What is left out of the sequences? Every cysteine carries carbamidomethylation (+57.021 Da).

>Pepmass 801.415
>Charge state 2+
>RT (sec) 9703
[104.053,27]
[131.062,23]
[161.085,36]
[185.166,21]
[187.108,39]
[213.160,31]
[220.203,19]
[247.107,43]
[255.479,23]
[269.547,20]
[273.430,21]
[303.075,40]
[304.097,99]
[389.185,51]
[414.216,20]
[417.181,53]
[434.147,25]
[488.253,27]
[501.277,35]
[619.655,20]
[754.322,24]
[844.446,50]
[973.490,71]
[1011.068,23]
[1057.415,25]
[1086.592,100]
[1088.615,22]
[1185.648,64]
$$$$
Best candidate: MGDIVLETLEASRPA - 0.99
Modified residues: none; Molecular formula: C68H116N18O24S; Cleavages seen: 7 of 14; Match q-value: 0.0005; Protein match: 3-isopropylmalate dehydrogenase (LOC112274636, A0A2K1IMW2); Protein positions: 408-422; Organism: Physcomitrium patens; Neutral mass: 1600.815 Da
Fragment annotation: {"y2": 187.11, "y5": 501.28, "y8": 844.45, "y9": 973.49, "y10": 1086.59, "y11": 1185.65, "b3": 304.10, "b4": 417.18, "y8-17^2+": 414.22, "a4": 389.19, "internal IV-28": 185.17, "internal IV": 213.16, "imm. M": 104.05}

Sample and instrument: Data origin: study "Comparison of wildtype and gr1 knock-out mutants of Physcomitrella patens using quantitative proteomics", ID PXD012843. The material is from Physcomitrium patens. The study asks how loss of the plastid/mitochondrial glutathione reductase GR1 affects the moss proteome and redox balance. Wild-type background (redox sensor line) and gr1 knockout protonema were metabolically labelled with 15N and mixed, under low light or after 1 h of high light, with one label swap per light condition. Conditions of this sample: material: protonema; treatment: low light; mixed genotypes: wild type background (plastid roGFP2 sensor line) and gr1 knockout. Cleavage enzyme: trypsin. Fragment spectra were generated by HCD and measured on Q Exactive.